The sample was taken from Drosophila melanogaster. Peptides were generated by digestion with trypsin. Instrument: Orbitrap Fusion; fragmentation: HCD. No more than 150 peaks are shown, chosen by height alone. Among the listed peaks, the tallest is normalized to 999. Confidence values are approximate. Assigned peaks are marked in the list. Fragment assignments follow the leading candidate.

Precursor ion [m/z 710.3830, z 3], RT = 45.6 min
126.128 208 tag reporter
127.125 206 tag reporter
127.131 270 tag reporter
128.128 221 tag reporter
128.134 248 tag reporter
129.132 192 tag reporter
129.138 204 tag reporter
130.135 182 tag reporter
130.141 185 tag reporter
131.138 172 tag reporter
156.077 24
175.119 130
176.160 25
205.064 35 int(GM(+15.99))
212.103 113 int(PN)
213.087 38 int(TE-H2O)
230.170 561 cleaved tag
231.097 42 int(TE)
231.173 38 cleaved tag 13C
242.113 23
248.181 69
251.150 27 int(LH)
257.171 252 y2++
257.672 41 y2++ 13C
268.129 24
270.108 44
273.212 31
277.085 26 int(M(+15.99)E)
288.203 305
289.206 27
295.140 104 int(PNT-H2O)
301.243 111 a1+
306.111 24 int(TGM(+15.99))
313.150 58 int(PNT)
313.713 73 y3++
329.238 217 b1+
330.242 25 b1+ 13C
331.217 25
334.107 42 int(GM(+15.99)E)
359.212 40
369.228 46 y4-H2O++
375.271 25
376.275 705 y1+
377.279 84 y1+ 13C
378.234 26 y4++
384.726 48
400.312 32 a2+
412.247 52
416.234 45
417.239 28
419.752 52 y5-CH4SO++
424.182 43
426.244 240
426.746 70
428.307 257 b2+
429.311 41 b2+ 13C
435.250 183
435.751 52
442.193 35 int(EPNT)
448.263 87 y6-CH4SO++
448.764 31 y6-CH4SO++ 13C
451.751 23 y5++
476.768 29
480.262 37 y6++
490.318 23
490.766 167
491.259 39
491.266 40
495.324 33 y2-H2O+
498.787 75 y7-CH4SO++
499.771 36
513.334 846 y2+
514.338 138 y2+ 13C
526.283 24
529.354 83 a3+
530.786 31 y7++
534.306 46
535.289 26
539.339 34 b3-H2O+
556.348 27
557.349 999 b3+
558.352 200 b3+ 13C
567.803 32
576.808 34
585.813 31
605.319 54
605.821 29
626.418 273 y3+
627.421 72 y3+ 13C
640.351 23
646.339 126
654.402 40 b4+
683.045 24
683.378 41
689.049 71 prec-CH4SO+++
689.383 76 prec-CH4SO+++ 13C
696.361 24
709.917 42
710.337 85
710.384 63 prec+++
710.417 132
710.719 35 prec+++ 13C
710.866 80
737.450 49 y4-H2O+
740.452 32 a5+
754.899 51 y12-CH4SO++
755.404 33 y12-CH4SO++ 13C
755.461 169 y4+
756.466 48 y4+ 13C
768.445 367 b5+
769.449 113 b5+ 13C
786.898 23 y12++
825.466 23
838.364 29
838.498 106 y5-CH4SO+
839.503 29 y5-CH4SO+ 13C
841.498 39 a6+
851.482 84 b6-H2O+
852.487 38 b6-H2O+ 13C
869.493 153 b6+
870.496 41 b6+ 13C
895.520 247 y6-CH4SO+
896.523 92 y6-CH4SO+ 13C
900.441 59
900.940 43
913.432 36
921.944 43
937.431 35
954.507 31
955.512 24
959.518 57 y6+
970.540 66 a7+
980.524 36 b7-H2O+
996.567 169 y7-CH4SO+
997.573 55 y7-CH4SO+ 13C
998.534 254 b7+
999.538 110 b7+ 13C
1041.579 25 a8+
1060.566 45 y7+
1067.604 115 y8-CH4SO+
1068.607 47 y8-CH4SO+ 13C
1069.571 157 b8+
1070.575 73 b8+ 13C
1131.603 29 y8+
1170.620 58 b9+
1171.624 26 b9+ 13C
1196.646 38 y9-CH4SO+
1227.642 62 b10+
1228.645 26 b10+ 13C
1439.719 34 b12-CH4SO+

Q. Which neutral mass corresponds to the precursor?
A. Take the m/z, subtract 1.00728, multiply what remains by 3, and you get 2128.127 Da.

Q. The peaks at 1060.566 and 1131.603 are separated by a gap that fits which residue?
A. The interval measures 71.037 and matches alanine (A), residue mass 71.037.

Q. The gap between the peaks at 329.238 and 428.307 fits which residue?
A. The match is valine (V): gap 99.069, residue mass 99.068.

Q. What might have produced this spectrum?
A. (+229.16)-VVEPNTEATGM(+15.99)ELHK(+229.16)
How sure: 99%
Close rivals: none close

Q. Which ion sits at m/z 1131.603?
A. You are looking at y8+ at m/z 1131.603, which corresponds to the last 8 residues (ATGMELHK), charge 1+.

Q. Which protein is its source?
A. Mitochondrial import inner membrane translocase subunit TIM44 (CG11779-RA, H5V8E8), residues 251 to 265 (not unique: other genes encoding it, 3).